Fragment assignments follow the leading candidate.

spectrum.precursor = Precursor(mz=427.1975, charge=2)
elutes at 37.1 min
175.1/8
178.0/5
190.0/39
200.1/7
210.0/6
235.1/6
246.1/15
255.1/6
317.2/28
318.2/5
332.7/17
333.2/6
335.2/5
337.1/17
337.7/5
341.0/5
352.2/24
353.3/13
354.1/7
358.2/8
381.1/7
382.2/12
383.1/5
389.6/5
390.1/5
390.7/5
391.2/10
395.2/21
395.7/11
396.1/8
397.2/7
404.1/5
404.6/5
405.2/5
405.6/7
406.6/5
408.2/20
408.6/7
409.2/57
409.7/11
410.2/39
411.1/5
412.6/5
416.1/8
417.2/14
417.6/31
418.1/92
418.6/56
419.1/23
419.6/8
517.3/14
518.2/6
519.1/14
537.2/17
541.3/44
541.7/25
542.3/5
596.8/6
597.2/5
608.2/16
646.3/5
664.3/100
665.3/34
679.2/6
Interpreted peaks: 175.1 y_1 +R, 246.1 y_2 +A, 317.2 y_3 +A, 517.3 y_5 +SL, 664.3 y_6 +M[Oxidation], 332.7 y_6 2+, 190.0 b_1 +[Acetyl]-M[Oxidation], 337.1 b_2 +M[Oxidation], 537.2 b_4 +SL, 608.2 b_5 +A, 679.2 b_6 +A, 646.3 y_6-H2O, 519.1 b_4-H2O, 418.1 precursor-H2O 2+, 518.2 y_5 isotope, 665.3 y_6 isotope
Match: [Acetyl]-M[Oxidation]M[Oxidation]SLAAR
Posterior probability: 95%
Modified residues: acetylation on the N-terminus, oxidation on M1 and oxidation on M2 | Elemental formula: C33H60N10O12S2 | Calculated monoisotopic mass: 852.3834 Da | Precursor error: -3.4 ppm | Matched intensity: 42% | Cleavages seen: 5 of 6 | Neutral mass: 852.380 Da | Order not fixed by the main ion series: S3-L4

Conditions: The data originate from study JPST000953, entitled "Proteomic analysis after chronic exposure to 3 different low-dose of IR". Whole-body medaka protein extracts separated by gel electrophoresis and in-gel digested. Conditions of this sample: organism: Oryzias latipes; material: whole body. Peptides were produced with trypsin as the protease. Fragments were measured at unit resolution, so match them within 0.5 m/z.